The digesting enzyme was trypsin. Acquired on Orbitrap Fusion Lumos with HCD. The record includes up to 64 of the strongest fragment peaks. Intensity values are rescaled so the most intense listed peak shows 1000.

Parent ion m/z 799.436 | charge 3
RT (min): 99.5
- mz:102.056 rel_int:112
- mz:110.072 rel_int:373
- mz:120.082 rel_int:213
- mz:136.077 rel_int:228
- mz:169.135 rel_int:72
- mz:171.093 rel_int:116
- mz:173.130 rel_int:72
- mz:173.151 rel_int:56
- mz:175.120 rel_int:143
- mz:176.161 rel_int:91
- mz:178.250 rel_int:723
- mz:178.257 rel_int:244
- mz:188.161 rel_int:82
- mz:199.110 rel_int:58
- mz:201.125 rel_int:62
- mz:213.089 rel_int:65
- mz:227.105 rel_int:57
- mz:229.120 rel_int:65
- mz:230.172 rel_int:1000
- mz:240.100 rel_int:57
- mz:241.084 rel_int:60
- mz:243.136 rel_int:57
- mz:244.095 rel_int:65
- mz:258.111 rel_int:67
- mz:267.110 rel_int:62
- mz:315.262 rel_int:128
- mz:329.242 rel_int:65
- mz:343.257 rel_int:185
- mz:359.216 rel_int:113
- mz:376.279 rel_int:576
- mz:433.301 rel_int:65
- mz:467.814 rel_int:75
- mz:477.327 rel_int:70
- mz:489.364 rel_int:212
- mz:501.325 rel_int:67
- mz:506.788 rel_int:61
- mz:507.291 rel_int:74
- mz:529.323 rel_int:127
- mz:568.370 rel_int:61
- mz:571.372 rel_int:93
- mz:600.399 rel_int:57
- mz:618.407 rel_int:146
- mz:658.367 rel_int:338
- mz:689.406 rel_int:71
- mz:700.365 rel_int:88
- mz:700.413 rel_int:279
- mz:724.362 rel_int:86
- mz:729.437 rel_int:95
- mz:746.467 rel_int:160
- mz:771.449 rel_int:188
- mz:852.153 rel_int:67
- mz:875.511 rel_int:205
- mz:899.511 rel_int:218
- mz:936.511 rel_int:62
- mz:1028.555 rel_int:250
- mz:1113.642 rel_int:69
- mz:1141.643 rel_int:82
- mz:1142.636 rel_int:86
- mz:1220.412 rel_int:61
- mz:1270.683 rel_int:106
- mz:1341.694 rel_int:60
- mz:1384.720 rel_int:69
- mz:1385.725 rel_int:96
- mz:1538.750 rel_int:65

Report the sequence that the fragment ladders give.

Neutral mass 2395.286 Da (precursor m/z 799.436, 3+).

y ions in order from the C-terminus, measured from water plus a proton (19.018):
y1 376.279: +357.261 = K(+229.16)
y2 489.364: +113.085 = L/I
y3 618.407: +129.043 = E
y4 746.467: +128.060 = Q
y5 875.511: +129.044 = E
The gap from the last y ion to the whole peptide (MH+) is 1520.78, which corresponds to an unresolved gap

With a proton (1.007) as the starting point, the b ladder from the N-terminus reads:
b1 343.257: +342.250 = L/I with the terminal +229.16
b? 529.323: +186.066 = possibly W, or A + D, or E + G (order not shown)
b? 658.367: +129.044 = E
b? 771.449: +113.082 = L/I
b? 899.511: +128.062 = Q
b? 1028.555: +129.044 = E
b? 1141.643: +113.088 = L/I
b? 1270.683: +129.040 = E
b? 1384.720: +114.037 = N

The complement of y 875.511 lies 137.07 from b 1384.720: H

These singly charged ions give only part of the sequence: (tmt)-L[gap 186.066]ELQELENHEQELK(tmt). Each L may be isoleucine.

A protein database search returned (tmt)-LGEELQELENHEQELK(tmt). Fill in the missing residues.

186.066: GE, 186.064 by calculation
Total: 2395.264 Da calculated, 2395.286 Da from the precursor.

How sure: 0.99
What each peak is: y1 (376.279), y2 (489.364), y3 (618.407), y4 (746.467), y5 (875.511), y6^2+ (506.788), b1 (343.257), b3 (529.323), b4 (658.367), b5 (771.449), b6 (899.511), b7 (1028.555), b8 (1141.643), b9 (1270.683), b10 (1384.720), y3-H2O (600.399), y4-NH3 (729.437), a1 (315.262), a3 (501.325), a8 (1113.642), E immonium (102.056), H immonium (110.072), intact tag (230.172), y6^2+ 13C (507.291), b10 13C (1385.725)